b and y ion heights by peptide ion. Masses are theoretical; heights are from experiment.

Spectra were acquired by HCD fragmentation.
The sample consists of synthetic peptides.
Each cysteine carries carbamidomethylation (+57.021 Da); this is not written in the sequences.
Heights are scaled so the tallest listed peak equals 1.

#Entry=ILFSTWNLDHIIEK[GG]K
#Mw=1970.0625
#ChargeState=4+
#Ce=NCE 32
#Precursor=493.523
Mass|Relative|assignment
147.11|0.32|y1
227.18|0.51|b2
374.24|0.17|b3
389.25|0.36|y2
441.26|0.22|y6 2+
461.28|0.08|b4
498.78|0.29|y7 2+
518.29|0.28|y3
555.32|0.31|y8 2+
582.31|0.12|y13 3+
612.34|1.00|y9 2+
631.38|0.53|y4
705.38|0.25|y10 2+
744.46|0.33|y5
755.90|0.22|y11 2+
791.92|0.06|b13 2+
799.42|0.24|y12 2+
881.52|0.15|y6
996.55|0.19|y7

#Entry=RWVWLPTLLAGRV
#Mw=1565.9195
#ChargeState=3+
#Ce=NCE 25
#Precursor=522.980
Mass|Relative|assignment
118.09|0.11|y1
258.17|0.04|y5 2+
314.67|0.19|b4 2+
314.71|0.06|y6 2+
331.21|0.25|y3
371.21|0.06|b5 2+
402.25|0.60|y4
413.76|0.78|y8 2+
442.26|0.10|b3
470.26|0.13|b7 2+
515.33|0.61|y5
526.81|0.05|b8 2+
583.35|0.05|b9 2+
628.41|0.17|y6
729.46|0.13|y7
741.42|1.00|b5
826.51|0.38|y8
939.52|0.18|b7
1052.60|0.14|b8

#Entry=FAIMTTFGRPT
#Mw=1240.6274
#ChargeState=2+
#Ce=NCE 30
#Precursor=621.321
Mass|Relative|assignment
120.07|0.03|y1
217.12|0.14|y2
219.11|0.77|b2
332.20|0.47|b3
373.22|0.03|y3
390.21|0.02|y7 2+
430.24|0.24|y4
455.73|0.02|y8 2+
463.24|0.03|b4
564.29|0.03|b5
577.31|0.34|y5
678.36|0.51|y6
779.40|1.00|y7
910.45|0.88|y8
1023.53|0.26|y9
1025.52|0.08|b9
1094.57|0.06|y10

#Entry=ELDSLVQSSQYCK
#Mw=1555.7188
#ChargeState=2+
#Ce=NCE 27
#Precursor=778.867
Mass|Relative|assignment
147.11|0.10|y1
243.13|0.14|b2
307.14|0.23|y2
358.16|0.11|b3
445.19|0.21|b4
450.70|0.01|y7 2+
470.21|0.24|y3
500.23|0.02|y8 2+
556.77|0.01|y9 2+
558.28|0.23|b5
598.27|0.09|y4
657.35|0.15|b6
657.80|0.01|y11 2+
685.30|0.26|y5
714.35|0.01|y12 2+
772.33|0.67|y6
785.40|0.04|b7
872.44|0.02|b8
900.39|0.97|y7
999.46|1.00|y8
1112.54|0.17|y9
1199.57|0.18|y10
1250.59|0.02|b11
1314.60|0.23|y11

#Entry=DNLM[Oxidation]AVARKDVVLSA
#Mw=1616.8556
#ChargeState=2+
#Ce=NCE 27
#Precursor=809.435
Mass|Relative|assignment
177.09|0.19|y2
230.08|0.61|b2
290.17|0.11|y3
343.16|0.35|b3
490.20|0.29|b4
561.23|0.29|b5
565.78|0.40|b10 2+
615.32|0.57|b11 2+
660.30|0.13|b6
664.85|0.92|b12 2+
694.90|0.12|y13 2+
721.40|1.00|b13 2+
751.92|0.30|y14 2+
764.91|0.46|b14 2+
887.44|0.13|b8
958.57|0.23|y9
1015.54|0.11|b9
1057.64|0.15|y10
1128.67|0.22|y11
1130.56|0.12|b10
1229.63|0.12|b11
1275.71|0.11|y12
1328.70|0.18|b12

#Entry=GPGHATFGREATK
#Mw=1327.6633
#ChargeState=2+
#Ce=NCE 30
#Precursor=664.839
Mass|Relative|assignment
147.11|0.31|y1
155.08|0.06|b2
212.10|0.05|b3
248.16|0.09|y2
349.16|0.42|b4
420.20|0.52|b5
521.25|0.10|b6
541.26|0.12|b11 2+
559.29|0.71|y10 2+
587.80|0.10|y11 2+
591.79|0.31|b12 2+
636.33|0.28|y12 2+
661.36|0.24|y6
808.43|0.35|y7
909.48|0.91|y8
980.52|1.00|y9
1117.57|0.08|y10
1174.60|0.09|y11
1182.57|0.11|b12

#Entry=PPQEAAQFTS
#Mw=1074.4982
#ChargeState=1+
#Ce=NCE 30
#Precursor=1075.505
Mass|Relative|assignment
195.11|0.06|b2
323.17|0.48|b3
452.21|0.94|b4
482.22|0.07|y4
523.25|0.90|b5
553.26|0.05|y5
594.29|1.00|b6
624.30|0.04|y6
753.34|0.03|y7
881.40|0.05|y8
978.45|0.25|y9

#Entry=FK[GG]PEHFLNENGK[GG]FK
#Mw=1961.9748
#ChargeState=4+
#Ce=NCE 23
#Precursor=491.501
Mass|Relative|assignment
147.11|0.17|y1
195.61|0.02|b2 2+
244.14|0.03|b3 2+
268.66|0.10|y3 2+
294.18|0.68|y2
297.17|0.11|y4 2+
308.66|0.02|b4 2+
354.20|0.07|y5 2+
377.19|0.22|b5 2+
390.21|0.38|b2
419.54|0.04|b9 3+
450.72|0.17|b6 2+
457.55|0.02|b10 3+
475.74|0.05|y7 2+
476.56|0.07|b11 3+
507.26|0.21|b7 2+
525.26|0.17|y12 3+
532.28|0.08|y8 2+
536.32|0.31|y3
557.27|0.15|b12 3+
564.29|0.72|b8 2+
593.34|0.82|y4
605.81|0.08|y9 2+
605.98|0.06|y13 3+
606.30|0.13|b13 3+
616.31|0.06|b4
628.81|1.00|b9 2+
685.83|0.15|b10 2+
707.38|0.15|y5
714.34|0.16|b11 2+
753.37|0.09|b5
836.43|0.04|y6
1013.52|0.03|b7